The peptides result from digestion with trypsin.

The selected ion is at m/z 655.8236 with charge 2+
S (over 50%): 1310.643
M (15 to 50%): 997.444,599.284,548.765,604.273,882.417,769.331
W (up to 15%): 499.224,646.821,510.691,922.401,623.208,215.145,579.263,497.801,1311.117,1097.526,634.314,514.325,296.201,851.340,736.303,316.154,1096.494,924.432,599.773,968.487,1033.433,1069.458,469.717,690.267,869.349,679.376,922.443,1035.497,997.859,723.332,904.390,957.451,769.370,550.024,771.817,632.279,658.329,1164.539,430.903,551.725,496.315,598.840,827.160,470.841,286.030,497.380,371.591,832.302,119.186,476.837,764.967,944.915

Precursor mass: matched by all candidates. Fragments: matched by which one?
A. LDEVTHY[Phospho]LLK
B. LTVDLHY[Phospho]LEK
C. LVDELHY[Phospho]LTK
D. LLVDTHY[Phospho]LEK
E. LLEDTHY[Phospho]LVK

Candidate B: LTVDLHY[Phospho]LEK. Compare the matched b and y ions: 2 for A, 12 for B, 3 for C, 7 for D and 2 for E.

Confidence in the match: high, 99%
Ion assignments:
  296.201 b3-H2O
  316.154 internal-TVD
  499.224 y7++
  548.765 y8++
  599.284 y9++
  632.279 y4
  646.821 precursor-H2O++
  679.376 b6
  769.331 y5
  882.417 y6
  904.390 b7-H2O
  922.401 b7
  997.444 y7
  1035.497 b8
  1096.494 y8
  1164.539 b9
  1310.643 precursor